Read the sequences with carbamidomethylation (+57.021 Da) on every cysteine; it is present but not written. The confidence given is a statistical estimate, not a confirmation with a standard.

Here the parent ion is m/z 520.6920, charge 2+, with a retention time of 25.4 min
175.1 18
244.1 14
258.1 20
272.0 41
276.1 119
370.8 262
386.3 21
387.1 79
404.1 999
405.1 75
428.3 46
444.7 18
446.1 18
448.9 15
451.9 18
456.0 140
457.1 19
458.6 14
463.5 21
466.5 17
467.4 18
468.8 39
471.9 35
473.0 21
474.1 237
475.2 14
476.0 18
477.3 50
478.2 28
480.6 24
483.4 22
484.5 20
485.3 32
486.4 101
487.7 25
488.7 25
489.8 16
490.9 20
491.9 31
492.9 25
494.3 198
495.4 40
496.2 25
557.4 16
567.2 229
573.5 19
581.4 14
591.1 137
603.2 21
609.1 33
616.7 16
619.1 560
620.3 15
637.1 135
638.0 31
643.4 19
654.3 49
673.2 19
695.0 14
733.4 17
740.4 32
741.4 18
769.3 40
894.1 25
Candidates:
#1 (pyro)-QCDSYPCK	99%
Modified residues: cyclisation to pyroglutamate on the N-terminus
Elemental formula: C42H61N11O16S2
Backbone bonds with an ion: 5 of 7
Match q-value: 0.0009
Residues whose order the peaks leave open: Q1-C2, P6-C7
Interpreted peaks: [(404.1, "y3"), (567.2, "y4"), (654.3, "y5"), (769.3, "y6"), (272.0, "b2"), (474.1, "b4"), (637.1, "b5"), (894.1, "b7"), (456.0, "b4-H2O"), (619.1, "b5-H2O"), (609.1, "a5"), (405.1, "y3 isotope"), (475.2, "b4 isotope"), (638.0, "b5 isotope")]

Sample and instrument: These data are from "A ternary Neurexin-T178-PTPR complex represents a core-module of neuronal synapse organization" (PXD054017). The study covers Mus musculus and Rattus norvegicus. Sample details: material: brain membrane fraction; treatment: affinity purification with anti-NRX1-3; method: Orbitrap Elite, CID top10. Peptides were produced with trypsin as the protease. Fragmentation: CID. Fragments were measured at unit resolution, so match them within 0.5 m/z.